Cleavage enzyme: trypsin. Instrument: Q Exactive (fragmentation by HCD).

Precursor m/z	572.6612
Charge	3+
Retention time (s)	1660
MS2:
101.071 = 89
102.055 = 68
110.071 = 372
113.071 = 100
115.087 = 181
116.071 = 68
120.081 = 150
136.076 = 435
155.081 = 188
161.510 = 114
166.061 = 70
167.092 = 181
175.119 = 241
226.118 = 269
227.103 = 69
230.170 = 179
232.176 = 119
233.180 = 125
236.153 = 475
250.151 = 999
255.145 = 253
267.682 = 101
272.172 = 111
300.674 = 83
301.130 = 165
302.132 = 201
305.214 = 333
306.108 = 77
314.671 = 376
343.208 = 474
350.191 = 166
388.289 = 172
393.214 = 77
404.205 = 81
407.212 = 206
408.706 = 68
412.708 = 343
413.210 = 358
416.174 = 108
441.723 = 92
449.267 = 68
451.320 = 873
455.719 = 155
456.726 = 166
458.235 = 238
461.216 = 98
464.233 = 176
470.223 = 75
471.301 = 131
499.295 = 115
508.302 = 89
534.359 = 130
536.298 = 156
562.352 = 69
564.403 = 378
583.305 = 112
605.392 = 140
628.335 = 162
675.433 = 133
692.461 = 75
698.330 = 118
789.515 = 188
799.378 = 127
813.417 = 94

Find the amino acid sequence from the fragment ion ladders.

Given a precursor m/z of 572.6612 and a charge of 3+, the neutral mass equals 1714.962 Da.

y-ion series, C-terminus onward, starting at 19.018 (water plus a proton):
y1 451.320: +432.302 = K(+304.21)
y2 564.403: +113.083 = L/I
y3 692.461: +128.058 = Q
y4 789.515: +97.054 = P
How far from the last y ion to MH+? 926.45 = an open gap

Series: b; read from: N-terminus; start: a proton (1.007):
b1 499.295: +498.288 = H(+57.02) with the terminal +304.21
b2 628.335: +129.040 = E
b4 813.417: +185.082 = a gap, perhaps A + N, or G + Q

b 813.417 plus y 789.515 differs from the neutral mass plus two protons by 114.04 = N

That gives (tmtpro)-H(cam)E[gap 185.082]NPQLK(tmtpro); these steps do not settle the rest. I and L are not distinguished.

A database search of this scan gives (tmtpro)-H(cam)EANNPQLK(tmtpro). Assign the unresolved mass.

- AN: calculated 185.080, observed 185.082
Total: 1714.961 Da calculated, 1714.962 Da from the precursor.

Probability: 0.90
Fragment annotation:
101.071 → immonium Q
102.055 → immonium E
110.071 → immonium H
250.151 → b1++
305.214 → cleaved tag
314.671 → b2++
350.191 → b3++
407.212 → b4++
451.320 → y1
455.719 → b5-NH3++
464.233 → b5++
471.301 → a1
499.295 → b1
564.403 → y2
628.335 → b2
675.433 → y3-NH3
692.461 → y3
789.515 → y4
813.417 → b4